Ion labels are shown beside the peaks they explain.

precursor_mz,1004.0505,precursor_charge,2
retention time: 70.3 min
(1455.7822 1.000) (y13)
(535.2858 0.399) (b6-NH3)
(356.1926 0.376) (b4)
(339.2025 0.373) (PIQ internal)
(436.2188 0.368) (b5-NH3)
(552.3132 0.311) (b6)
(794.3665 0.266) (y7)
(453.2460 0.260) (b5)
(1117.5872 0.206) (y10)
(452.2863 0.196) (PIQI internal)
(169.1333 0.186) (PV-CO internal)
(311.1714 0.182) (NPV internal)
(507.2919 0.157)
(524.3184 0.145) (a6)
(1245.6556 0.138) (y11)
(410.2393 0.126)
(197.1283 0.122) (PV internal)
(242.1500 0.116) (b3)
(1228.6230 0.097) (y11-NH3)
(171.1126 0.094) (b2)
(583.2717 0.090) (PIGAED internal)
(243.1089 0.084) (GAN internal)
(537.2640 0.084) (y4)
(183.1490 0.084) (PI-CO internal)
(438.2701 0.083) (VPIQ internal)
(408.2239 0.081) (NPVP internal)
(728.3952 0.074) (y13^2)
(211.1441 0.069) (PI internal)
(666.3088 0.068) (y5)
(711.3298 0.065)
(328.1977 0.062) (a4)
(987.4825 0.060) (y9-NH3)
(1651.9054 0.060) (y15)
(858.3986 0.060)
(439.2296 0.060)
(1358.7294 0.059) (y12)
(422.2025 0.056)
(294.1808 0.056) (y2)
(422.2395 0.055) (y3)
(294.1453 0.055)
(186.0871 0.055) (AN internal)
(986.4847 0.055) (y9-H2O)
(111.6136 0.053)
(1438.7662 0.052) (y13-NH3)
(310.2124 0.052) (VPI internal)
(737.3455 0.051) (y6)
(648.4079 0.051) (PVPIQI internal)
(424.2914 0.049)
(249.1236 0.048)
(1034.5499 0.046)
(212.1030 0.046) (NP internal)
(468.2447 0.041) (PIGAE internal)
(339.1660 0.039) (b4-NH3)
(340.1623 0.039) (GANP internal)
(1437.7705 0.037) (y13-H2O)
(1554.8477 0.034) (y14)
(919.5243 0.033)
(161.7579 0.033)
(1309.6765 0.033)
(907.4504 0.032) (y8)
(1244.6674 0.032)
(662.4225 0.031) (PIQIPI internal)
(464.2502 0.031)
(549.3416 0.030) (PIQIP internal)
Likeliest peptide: LGANPVPIQIPIGAEDQFK
Confidence: 0.99
Modifications: none
Elemental formula: C92H147N23O27
Monoisotopic mass: 2006.0837 Da
Precursor mass error: +1.4 ppm
Cleavages seen: 15 of 18
Order taken from the database: L1-G2, I10-P11, F18-K19

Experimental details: Protease for the digest: trypsin. Run on Orbitrap Exploris 480, fragmented with HCD.